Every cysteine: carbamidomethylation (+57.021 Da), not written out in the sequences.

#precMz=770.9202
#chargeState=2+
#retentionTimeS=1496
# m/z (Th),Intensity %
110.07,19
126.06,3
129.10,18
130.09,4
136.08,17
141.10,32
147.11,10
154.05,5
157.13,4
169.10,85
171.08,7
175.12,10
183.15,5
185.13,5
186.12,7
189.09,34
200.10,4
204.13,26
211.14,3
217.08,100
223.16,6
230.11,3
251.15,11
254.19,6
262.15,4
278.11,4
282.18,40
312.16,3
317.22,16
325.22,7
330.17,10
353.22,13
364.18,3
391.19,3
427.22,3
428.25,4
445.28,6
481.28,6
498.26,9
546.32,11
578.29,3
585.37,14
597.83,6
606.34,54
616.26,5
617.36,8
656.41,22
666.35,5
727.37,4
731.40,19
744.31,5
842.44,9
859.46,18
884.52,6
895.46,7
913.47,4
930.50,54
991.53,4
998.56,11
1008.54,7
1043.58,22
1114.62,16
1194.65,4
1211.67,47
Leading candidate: SEIPAIAQNATQLGK, probability 99%
Modified residues: none | Molecular formula: C66H113N19O23 | Mass error: +0.1 ppm | Share of listed intensity explained: 79% | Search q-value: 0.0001 | Protein: NADH-dependent butanol dehydrogenase a (Bdh i) (COPRO5265_1098, B5Y9G2) | Measured neutral mass: 1539.826 Da | Order taken from the database: S1-E2
Explained peaks: 129.10 is y1-H2O; 130.09 is y1-NH3; 141.10 is internal PA-CO; 147.11 is y1; 157.13 is internal AI-CO; 169.10 is internal PA; 183.15 is internal IP-CO; 185.13 is internal AI; 186.12 is y2-H2O; 189.09 is a2; 200.10 is internal AQ; 204.13 is y2; 211.14 is internal IP; 217.08 is b2; 230.11 is internal TQ; 282.18 is internal IPA; 312.16 is b3-H2O; 317.22 is y3; 330.17 is b3; 353.22 is internal PAIA; 427.22 is b4; 428.25 is y4-NH3; 445.28 is y4; 481.28 is internal PAIAQ; 498.26 is b5; 546.32 is y5; 597.83 is y12-NH3++; 606.34 is y12++; 617.36 is y6; 731.40 is y7; 842.44 is y8-NH3; 859.46 is y8; 913.47 is y9-NH3; 930.50 is y9; 1043.58 is y10; 1114.62 is y11; 1194.65 is y12-NH3; 1211.67 is y12

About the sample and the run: The protease here was trypsin. Spectra were acquired by HCD fragmentation; the instrument was Q Exactive.